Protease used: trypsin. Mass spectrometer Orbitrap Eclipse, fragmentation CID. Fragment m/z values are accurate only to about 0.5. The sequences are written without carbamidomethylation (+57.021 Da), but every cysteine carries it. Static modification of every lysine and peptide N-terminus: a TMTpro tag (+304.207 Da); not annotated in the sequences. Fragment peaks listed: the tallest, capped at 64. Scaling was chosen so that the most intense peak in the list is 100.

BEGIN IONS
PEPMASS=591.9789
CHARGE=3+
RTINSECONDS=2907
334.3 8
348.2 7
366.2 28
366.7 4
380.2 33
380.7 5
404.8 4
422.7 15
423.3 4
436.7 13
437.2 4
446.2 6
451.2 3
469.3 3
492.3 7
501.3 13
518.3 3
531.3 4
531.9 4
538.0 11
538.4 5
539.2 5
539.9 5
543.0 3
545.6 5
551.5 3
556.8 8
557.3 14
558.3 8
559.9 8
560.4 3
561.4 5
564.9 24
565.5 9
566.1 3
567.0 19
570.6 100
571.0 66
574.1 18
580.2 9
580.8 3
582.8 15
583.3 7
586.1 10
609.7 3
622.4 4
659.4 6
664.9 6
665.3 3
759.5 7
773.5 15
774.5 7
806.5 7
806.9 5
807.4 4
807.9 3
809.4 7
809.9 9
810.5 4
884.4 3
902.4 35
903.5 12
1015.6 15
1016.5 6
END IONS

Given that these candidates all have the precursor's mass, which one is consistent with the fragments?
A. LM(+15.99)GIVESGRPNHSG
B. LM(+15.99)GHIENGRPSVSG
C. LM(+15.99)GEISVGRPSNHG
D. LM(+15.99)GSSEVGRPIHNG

Answer: B
b and y ions that find a matching peak: 4 for A, 15 for B, 3 for C and 2 for D.

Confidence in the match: confident
Fragment matches: {"b4(2+)": 380.2, "b5(2+)": 436.7, "y5": 446.2, "b6(2+)": 501.3, "b12(3+)": 538.0, "b2": 565.5, "b13(3+)": 567.0, "parent-H2O(3+)": 586.1, "b3": 622.4, "y7": 659.4, "b9(2+)": 664.9, "b4": 759.5, "y8": 773.5, "y8 M+1": 774.5, "b12(2+)": 806.5, "y9": 902.4, "y9 M+1": 903.5, "y10": 1015.6, "y10 M+1": 1016.5}